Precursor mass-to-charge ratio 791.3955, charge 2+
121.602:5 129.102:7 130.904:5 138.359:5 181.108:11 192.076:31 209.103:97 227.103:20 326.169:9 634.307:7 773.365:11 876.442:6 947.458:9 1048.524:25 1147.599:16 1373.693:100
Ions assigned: y6 634.307; y8 876.442; y10 1048.524; y11 1147.599; y13 1373.693; b2 209.103; a2 181.108; internal PE 227.103; internal PEV 326.169
Putative peptide: AHPEVTAEIGSDTVR
Conf.: 90%
Modified residues: none
Elemental formula: C66H108N20O25
Error: -1.9 ppm
Intensity explained: 80%
Bond coverage: 5 of 14
Protein: Uncharacterized protein (FRAAL4025, Q0RIK1)
Protein positions: 84-98

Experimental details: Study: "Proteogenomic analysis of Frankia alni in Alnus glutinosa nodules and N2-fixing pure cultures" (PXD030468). The biological source of the sample is Frankia alni. Sample conditions: strain: ACN14a. The protease here was trypsin. The peptides were measured on Q Exactive HF.